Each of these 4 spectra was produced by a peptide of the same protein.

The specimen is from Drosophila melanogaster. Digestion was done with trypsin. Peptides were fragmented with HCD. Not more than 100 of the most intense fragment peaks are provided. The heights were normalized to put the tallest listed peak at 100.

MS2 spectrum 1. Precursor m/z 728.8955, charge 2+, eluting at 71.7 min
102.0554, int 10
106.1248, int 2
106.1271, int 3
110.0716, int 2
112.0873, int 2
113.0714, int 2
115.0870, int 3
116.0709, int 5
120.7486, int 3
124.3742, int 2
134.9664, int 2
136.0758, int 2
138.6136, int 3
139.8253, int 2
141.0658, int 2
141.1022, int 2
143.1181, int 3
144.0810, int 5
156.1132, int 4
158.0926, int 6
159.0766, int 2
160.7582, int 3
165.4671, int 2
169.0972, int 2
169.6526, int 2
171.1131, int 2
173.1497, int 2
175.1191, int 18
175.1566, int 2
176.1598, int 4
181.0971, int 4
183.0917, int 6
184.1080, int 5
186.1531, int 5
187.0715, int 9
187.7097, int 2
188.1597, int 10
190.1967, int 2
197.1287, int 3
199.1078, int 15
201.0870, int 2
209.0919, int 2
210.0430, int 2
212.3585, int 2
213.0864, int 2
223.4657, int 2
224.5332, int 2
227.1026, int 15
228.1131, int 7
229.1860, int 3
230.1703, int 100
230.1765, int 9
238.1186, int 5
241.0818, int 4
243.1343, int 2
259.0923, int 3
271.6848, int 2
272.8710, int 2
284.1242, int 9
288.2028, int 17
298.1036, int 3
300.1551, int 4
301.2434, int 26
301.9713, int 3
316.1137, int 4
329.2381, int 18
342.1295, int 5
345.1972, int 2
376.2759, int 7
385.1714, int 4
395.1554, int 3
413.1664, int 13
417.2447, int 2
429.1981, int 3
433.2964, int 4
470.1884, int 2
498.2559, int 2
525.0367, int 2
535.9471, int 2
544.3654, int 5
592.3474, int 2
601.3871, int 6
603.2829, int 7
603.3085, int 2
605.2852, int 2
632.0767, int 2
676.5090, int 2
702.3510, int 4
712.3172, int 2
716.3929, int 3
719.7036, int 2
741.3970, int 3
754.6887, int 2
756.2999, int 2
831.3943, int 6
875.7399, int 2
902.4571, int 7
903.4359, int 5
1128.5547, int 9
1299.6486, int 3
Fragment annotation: 175.1191 is y1+, 288.2028 is y2+, 417.2447 is y3+, 603.3085 is y5+, 716.3929 is y6+, 902.4571 is y8+, 1128.5547 is y10+, 329.2381 is b1+, 741.3970 is b5+, 158.0926 is y1-NH3+, 301.2434 is a1+, 284.1242 is int. PEG, 298.1036 is int. EGE-H2O, 300.1551 is int. GEL, 316.1137 is int. EGE, 413.1664 is int. PEGE, 429.1981 is int. EGEL, 102.0554 is immonium E, 112.0873 is immonium R-NH3, 230.1703 is whole tag
Sequence: (tmt)-VPEGELGEQ(deam)LR
Assignment confidence: high

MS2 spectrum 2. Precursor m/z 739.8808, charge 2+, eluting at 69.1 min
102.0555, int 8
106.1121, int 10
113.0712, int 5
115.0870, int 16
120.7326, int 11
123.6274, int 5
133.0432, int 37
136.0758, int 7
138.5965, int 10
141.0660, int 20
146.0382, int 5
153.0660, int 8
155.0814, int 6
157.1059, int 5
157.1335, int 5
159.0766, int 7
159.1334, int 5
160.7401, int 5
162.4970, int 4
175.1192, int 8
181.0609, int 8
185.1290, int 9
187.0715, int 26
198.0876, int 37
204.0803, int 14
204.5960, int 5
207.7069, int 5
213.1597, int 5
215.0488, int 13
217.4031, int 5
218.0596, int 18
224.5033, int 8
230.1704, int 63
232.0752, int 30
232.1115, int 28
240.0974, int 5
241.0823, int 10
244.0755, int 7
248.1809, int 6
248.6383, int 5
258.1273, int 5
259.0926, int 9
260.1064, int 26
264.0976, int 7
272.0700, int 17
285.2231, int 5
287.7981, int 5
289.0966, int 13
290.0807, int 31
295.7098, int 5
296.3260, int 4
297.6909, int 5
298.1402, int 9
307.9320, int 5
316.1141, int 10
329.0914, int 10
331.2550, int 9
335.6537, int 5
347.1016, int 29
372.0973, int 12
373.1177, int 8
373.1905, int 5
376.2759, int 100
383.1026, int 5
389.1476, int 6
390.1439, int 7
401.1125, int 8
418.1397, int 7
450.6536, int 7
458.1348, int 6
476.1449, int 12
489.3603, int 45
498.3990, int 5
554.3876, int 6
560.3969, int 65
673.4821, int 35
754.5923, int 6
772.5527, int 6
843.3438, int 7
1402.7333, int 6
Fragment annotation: 376.2759 is y1+, 489.3603 is y2+, 560.3969 is y3+, 673.4821 is y4+, 772.5527 is y5+, 232.0752 is b2+, 289.0966 is b3+, 418.1397 is b4+, 204.0803 is a2+, 390.1439 is a4+, 316.1141 is int. GEE, 329.0914 is int. C(cam)GE-H2O, 347.1016 is int. C(cam)GE, 373.1905 is int. C(cam)VI, 389.1476 is int. EC(cam)V, 476.1449 is int. C(cam)GEE, 102.0555 is immonium E, 133.0432 is immonium C(cam), 230.1704 is whole tag
Sequence: AC(cam)GEEC(cam)VIAIK(tmt)
Assignment confidence: high

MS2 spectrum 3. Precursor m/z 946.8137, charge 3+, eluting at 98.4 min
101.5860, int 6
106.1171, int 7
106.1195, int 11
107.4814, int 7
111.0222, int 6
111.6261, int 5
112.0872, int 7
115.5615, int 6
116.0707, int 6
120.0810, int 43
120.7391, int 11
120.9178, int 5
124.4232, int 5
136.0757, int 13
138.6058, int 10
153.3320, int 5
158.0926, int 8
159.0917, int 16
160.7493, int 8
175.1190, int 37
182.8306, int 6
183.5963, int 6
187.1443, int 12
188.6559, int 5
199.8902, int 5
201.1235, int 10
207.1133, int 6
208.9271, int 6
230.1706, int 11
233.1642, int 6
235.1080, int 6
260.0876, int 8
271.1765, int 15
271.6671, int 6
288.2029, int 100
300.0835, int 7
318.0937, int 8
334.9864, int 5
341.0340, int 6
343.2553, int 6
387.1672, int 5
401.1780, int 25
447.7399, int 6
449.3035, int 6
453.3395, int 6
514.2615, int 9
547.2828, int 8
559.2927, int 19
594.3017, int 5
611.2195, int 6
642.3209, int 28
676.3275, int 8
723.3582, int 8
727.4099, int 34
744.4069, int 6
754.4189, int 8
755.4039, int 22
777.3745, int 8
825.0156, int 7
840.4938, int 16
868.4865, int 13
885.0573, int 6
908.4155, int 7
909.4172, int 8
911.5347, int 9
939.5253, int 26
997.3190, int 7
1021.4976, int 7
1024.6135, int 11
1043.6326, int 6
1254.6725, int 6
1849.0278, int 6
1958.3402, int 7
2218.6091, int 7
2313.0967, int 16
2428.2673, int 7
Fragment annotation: 175.1190 is y1+, 288.2029 is y2+, 547.2828 is y5+, 676.3275 is y6+, 777.3745 is y7+, 908.4155 is y8+, 1021.4976 is y9+, 401.1780 is b3+, 514.2615 is b4+, 642.3209 is b5+, 755.4039 is b6+, 868.4865 is b7+, 939.5253 is b8+, 1254.6725 is b11+, 158.0926 is y1-NH3+, 271.1765 is y2-NH3+, 727.4099 is a6+, 840.4938 is a7+, 911.5347 is a8+, 201.1235 is int. IS, 207.1133 is int. SF-CO, 235.1080 is int. SF, 260.0876 is int. SGD, 300.0835 is int. SDD-H2O, 318.0937 is int. SDD, 112.0872 is immonium R-NH3, 120.0810 is immonium F, 909.4172 is y8+ M+1
Sequence: REDLQLIAISDDSFLTLMTESGDLR
Assignment confidence: high

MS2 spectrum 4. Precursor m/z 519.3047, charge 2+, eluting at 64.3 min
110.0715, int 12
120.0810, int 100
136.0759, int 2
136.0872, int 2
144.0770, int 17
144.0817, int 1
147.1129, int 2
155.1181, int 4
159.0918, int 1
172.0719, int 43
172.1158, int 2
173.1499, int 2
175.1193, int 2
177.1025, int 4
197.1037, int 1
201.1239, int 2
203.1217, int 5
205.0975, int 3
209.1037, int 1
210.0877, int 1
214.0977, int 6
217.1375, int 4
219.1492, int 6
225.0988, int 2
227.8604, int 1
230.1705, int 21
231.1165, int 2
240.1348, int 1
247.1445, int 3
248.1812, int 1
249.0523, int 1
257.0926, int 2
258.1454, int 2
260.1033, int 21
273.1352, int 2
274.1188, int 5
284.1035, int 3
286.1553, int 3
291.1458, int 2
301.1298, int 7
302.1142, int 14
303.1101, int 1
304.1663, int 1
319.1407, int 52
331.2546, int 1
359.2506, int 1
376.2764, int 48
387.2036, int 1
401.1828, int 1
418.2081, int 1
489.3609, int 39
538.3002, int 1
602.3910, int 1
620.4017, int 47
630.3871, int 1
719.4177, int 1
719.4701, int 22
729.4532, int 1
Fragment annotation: 376.2764 is y1+, 489.3609 is y2+, 620.4017 is y3+, 719.4701 is y4+, 172.0719 is b2+, 319.1407 is b3+, 418.2081 is b4+, 359.2506 is y1-NH3+, 602.3910 is y3-H2O+, 301.1298 is b3-H2O+, 302.1142 is b3-NH3+, 401.1828 is b4-NH3+, 144.0770 is a2+, 291.1458 is a3+, 177.1025 is int. GF-CO, 203.1217 is int. VM-CO, 205.0975 is int. GF, 219.1492 is int. FV-CO, 231.1165 is int. VM, 247.1445 is int. FV, 304.1663 is int. GFV, 120.0810 is immonium F, 230.1705 is whole tag
Sequence: NGFVMLK(tmt)
Assignment confidence: fairly high

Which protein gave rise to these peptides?
Eukaryotic translation initiation factor 5A (eEF5, Q9GU68).

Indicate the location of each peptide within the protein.
NGFVMLK (29-35), REDLQLIAISDDSFLTLMTESGDLR (87-111), VPEGELGEQLR (116-126), ACGEECVIAIK (142-152).

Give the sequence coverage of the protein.
They account for 54 of the protein's 159 residues (34%).